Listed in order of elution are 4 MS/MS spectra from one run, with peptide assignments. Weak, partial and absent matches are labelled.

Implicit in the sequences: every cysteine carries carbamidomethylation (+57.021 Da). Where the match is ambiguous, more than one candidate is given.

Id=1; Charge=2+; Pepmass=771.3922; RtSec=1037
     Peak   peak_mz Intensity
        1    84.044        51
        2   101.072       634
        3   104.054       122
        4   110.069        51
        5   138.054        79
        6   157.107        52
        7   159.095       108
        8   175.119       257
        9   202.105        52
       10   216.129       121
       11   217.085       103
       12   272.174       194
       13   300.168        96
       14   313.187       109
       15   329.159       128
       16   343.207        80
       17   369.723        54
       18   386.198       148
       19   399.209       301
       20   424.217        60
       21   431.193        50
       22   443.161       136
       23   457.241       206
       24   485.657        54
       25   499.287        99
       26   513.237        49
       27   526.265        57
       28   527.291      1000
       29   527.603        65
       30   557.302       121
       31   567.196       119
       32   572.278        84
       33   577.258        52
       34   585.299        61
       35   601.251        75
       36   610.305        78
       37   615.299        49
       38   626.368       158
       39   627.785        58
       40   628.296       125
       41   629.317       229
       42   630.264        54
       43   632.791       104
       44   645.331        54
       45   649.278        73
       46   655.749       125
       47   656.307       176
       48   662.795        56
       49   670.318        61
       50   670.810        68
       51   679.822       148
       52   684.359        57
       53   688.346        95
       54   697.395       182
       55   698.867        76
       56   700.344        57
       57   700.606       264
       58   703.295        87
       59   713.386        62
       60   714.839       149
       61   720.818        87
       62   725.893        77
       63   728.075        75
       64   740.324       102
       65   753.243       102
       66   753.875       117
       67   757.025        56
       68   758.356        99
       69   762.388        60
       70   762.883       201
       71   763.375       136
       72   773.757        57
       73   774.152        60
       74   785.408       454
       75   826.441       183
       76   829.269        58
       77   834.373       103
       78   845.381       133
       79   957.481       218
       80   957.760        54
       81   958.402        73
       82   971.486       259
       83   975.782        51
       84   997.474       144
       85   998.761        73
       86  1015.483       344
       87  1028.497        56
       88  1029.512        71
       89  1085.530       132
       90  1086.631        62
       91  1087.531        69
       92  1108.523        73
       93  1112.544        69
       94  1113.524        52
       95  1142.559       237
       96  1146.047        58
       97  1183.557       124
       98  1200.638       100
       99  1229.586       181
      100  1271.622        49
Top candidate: AASGGLQMEAVPSAPR
Confidence: 0.99
Competing matches: none found
Elemental formula: C64H108N20O22S | Mass error: +2.0 ppm | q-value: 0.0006
Fragment annotation: 84.044 = imm E-H2O, 101.072 = imm Q, 104.054 = imm M, 157.107 = y1-H2O, 175.119 = y1, 272.174 = y2, 343.207 = y3, 431.193 = internal MEAV, 457.241 = b6, 527.291 = y5, 557.302 = a7, 585.299 = b7, 626.368 = y6, 697.395 = y7, 700.344 = y14++, 762.388 = p-H2O++, 762.883 = p-NH3++, 826.441 = y8, 845.381 = b9, 957.481 = y9, 997.474 = b11-H2O, 1015.483 = b11, 1085.530 = y10, 1112.544 = b12
Apparently also in the isolation window: LAQSNGWGVMVSHR (2+), giving 313.187 = b3, 399.209 = y3, 629.317 = y5, 785.408 = y7, 971.486 = y8, 1229.586 = y11

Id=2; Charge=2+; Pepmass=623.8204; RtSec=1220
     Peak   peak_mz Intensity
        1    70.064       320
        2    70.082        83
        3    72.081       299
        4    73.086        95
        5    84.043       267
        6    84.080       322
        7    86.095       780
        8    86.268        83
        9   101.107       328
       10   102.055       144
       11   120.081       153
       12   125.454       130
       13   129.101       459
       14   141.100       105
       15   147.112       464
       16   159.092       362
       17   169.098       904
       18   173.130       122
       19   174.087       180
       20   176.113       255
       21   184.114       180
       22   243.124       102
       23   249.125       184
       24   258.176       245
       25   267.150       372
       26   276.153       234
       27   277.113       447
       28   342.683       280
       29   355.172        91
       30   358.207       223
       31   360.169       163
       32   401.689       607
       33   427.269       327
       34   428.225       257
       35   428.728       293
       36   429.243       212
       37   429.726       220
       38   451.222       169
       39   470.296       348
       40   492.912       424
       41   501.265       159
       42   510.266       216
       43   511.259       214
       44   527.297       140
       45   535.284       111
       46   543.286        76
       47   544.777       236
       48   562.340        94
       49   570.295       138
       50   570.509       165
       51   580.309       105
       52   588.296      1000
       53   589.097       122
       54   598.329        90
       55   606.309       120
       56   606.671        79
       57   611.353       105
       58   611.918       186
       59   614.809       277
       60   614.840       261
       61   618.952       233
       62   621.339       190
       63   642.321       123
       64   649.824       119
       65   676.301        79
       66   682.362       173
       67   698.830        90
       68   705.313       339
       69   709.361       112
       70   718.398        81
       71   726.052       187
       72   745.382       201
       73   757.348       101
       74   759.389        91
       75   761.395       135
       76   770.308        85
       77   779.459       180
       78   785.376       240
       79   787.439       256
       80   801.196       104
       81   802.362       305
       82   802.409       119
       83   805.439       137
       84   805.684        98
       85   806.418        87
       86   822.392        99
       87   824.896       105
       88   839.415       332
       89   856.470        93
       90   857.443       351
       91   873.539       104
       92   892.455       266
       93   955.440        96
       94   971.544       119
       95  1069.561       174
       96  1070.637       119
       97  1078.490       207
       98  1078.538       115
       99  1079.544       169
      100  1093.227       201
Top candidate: APWSSLSIEEK
Confidence: 0.99
Competing matches: none found
Elemental formula: C56H87N13O19 | Mass error: +1.7 ppm | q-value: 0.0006
Fragment annotation: 70.064 = imm P, 84.043 = imm E-H2O, 84.080 = imm K-NH3, 86.095 = imm L/I, 101.107 = imm K, 102.055 = imm E, 129.101 = y1-H2O, 141.100 = a2, 147.112 = y1, 159.092 = imm W, 169.098 = b2, 276.153 = y2, 355.172 = b3, 501.265 = y4-NH3, 588.296 = y10++, 614.809 = p-H2O++, 642.321 = b6, 718.398 = y6, 805.439 = y7, 892.455 = y8, 1078.538 = y9

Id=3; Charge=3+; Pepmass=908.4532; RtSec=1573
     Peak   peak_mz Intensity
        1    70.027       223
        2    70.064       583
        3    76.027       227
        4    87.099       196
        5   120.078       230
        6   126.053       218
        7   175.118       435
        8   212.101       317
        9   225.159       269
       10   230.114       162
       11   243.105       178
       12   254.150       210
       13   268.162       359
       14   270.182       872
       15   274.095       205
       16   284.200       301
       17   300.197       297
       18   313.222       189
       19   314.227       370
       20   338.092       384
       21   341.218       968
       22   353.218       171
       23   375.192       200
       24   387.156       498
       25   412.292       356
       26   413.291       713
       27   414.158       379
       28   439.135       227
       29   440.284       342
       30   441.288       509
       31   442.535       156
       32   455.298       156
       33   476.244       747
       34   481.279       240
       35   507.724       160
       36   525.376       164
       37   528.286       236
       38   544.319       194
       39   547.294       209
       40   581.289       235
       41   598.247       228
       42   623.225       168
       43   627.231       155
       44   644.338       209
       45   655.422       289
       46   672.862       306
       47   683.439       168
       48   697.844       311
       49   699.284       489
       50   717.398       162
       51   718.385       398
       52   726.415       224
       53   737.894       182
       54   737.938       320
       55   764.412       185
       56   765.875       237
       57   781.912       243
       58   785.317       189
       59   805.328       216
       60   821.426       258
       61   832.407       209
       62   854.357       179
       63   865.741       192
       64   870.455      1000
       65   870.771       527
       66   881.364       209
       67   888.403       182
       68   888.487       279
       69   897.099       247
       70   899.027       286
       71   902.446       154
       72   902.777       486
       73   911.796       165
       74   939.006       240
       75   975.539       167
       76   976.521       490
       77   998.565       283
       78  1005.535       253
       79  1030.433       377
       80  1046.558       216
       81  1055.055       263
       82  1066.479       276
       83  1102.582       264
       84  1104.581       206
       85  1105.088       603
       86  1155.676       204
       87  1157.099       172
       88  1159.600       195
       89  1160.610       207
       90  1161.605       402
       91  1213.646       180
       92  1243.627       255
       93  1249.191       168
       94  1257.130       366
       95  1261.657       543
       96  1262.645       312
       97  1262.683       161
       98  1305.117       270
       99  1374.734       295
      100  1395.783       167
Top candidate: NPSDTTTMSLIFANQTEEDILVRK
Confidence: 0.60
Competing matches: none found
Fragment annotation: 70.064 = imm P, 120.078 = imm F, 212.101 = b2, 414.158 = b4, 598.247 = b6-H2O, 672.862 = y11++, 699.284 = b7-H2O, 781.912 = y13++, 902.446 = p-H2O+++, 902.777 = p-NH3+++, 1030.433 = b10-H2O, 1105.088 = y19++, 1213.646 = y10-NH3
Apparently also in the isolation window: GLVAVITGGASGLGLATAER (2+), giving 175.118 = y1, 270.182 = b3, 341.218 = b4, 440.284 = b5, 476.244 = y4, 1102.582 = y12, 1159.600 = y13

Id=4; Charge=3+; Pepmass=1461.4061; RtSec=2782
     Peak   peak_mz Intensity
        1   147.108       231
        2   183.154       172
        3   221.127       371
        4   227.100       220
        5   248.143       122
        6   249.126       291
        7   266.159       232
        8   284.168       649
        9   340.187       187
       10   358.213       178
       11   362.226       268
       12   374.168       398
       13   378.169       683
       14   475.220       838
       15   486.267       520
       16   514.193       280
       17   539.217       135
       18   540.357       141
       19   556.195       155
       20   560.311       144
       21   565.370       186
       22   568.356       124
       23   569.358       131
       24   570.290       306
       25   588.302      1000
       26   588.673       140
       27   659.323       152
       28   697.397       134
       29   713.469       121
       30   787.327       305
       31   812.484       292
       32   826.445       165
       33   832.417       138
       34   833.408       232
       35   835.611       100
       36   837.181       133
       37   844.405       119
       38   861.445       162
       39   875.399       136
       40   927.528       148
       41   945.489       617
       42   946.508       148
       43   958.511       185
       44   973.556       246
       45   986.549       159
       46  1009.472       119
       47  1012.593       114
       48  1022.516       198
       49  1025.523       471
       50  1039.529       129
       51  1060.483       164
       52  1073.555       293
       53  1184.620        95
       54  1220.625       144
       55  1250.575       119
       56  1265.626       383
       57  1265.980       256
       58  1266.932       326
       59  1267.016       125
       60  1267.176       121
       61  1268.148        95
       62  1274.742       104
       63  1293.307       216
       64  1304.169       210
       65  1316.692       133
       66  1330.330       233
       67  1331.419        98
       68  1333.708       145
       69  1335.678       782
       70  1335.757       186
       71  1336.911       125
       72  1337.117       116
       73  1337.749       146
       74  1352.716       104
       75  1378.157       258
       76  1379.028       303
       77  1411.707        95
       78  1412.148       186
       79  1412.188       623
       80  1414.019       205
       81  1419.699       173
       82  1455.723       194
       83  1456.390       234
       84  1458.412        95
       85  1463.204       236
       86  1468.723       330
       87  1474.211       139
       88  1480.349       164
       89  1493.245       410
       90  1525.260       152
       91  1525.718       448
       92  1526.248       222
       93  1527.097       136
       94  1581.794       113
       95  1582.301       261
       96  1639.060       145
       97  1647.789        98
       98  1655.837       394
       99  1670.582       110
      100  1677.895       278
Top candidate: TFEPLPFLQFINLGCNLLTELSFGTFQAWHGMQFLHK
Confidence: 0.90
Competing matches: none found
Elemental formula: C208H301N49O52S2 | Mass error: +2.5 ppm | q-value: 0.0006
Fragment annotation: 221.127 = a2, 249.126 = b2, 266.159 = y2-H2O, 284.168 = y2, 340.187 = internal EPL, 358.213 = internal LPF, 374.168 = internal FEP, 378.169 = b3, 475.220 = b4, 486.267 = internal PFLQ, 570.290 = b5-H2O, 588.302 = b5, 832.417 = b7, 844.405 = y14++, 945.489 = b8, 1009.472 = y17-NH3++, 1073.555 = b9, 1220.625 = b10, 1316.692 = b11-NH3, 1333.708 = b11, 1335.678 = y34+++, 1411.707 = y24++, 1455.723 = p-NH3+++, 1525.260 = y26++, 1581.794 = y27++, 1582.301 = y27++ iso1

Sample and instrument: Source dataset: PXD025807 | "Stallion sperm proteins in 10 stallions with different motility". Taxonomy: Equus caballus. Experimental condition: material: spermatozoa; method: reversed-phase UHPLC, positive ESI, Q-TOF, auto MS/MS, label-free. Protease for the digest: trypsin. Fragmentation | CID.